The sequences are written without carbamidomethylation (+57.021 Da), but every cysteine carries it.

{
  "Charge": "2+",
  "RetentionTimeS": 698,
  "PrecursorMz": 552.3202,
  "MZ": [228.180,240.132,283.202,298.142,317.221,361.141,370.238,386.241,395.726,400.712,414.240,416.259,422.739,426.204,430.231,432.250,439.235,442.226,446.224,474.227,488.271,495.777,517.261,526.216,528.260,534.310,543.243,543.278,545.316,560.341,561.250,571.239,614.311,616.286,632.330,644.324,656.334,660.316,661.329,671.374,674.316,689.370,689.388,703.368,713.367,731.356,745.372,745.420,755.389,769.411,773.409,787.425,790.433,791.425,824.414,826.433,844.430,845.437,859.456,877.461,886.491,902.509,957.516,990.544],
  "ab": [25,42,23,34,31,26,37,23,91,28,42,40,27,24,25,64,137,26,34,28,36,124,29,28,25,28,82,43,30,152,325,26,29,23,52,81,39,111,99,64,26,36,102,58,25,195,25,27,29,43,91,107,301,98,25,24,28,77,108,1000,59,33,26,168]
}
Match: LLSTEKDVAK
How sure: 0.99
Not ruled out: none
Mods: none
Theoretical neutral mass: 1102.6234 Da
Precursor error: +2.2 ppm
Explained intensity: 56%
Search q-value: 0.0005
Order not shown by the fragments: none
Annotation: y3 317.22, y7++ 395.73, y4-H2O 414.24, y8-H2O++ 430.23, y4 432.25, y8++ 439.24, internal STEK 446.22, y9++ 495.78, y5 560.34, y6-H2O 671.37, y6 689.39, b7-H2O 769.41, y7-NH3 773.41, b7 787.43, y7 790.43, y8-H2O 859.46, y8 877.46, b8 886.49, b9 957.52, y9 990.54

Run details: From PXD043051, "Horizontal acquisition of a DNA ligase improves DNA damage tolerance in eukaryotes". Source species: Adineta vaga. The enzyme used for digestion was trypsin. The instrument was timsTOF Pro.